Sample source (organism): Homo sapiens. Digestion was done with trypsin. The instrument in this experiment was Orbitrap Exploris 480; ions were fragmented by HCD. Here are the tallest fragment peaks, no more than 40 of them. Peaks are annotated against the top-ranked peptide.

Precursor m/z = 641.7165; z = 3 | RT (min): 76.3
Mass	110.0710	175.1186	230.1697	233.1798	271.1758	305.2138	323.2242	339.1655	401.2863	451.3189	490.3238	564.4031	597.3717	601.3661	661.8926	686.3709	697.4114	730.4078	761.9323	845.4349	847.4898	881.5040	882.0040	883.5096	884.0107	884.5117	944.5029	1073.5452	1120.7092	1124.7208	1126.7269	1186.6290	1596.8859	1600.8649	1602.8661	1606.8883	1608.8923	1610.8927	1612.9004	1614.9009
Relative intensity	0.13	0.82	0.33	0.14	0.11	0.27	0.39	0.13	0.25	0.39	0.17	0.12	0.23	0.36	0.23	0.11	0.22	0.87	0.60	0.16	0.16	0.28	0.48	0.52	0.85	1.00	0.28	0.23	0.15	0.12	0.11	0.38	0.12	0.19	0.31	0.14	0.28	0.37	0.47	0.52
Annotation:
175.1186: y1
271.1758: y2-NH3
305.2138: intact tag
401.2863: y3
490.3238: b3++
597.3717: b5++
601.3661: y5
661.8926: b6++
697.4114: b7++
730.4078: y6
761.9323: b8++
845.4349: y7
944.5029: y8
1073.5452: y9
1186.6290: y10
Leading candidate: (+304.21)-K(+304.21)LEVN(+0.98)EAELLR
Conf.: 0.99
Competing matches: n/a
PTMs: a TMTpro tag on the N-terminus, a TMTpro tag on K1 and deamidation on N5 | Chemical formula: C73[13C]14H149N17[15N]4O26 | Precursor mass error: -3.0 ppm | Matched intensity: 40% | Backbone bonds with an ion: 9 of 10 | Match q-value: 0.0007 | Protein: Caveolae-associated protein 1 (CAVIN1, Q6NZI2) | Organism: Homo sapiens | Measured neutral mass: 1922.128 Da | Stretches of unproven order: none